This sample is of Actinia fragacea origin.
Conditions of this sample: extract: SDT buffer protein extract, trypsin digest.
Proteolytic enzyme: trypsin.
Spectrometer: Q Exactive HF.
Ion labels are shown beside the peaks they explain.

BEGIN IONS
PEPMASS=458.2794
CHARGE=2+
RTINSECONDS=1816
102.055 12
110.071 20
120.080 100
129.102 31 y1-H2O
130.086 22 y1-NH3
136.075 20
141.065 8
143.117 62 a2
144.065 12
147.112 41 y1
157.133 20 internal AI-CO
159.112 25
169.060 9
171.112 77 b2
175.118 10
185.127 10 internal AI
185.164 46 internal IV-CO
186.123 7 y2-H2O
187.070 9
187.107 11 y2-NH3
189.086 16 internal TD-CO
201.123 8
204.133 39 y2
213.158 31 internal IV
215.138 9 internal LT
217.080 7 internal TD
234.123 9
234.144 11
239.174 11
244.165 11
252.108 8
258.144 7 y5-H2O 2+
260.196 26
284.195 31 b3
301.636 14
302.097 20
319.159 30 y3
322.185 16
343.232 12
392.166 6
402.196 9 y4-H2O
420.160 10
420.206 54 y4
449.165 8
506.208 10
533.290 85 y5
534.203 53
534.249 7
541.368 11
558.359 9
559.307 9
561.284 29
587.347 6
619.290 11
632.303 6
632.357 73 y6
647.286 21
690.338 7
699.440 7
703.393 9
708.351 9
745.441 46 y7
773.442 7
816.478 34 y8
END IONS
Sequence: VAIVLTDGK
ID confidence: secure, 99%
Modifications: none
Elemental formula: C41H74N10O13
Calculated mass: 914.5437 Da
Precursor mass error: +0.6 ppm
Explained intensity: 57%
Precursor neutral mass: 914.544 Da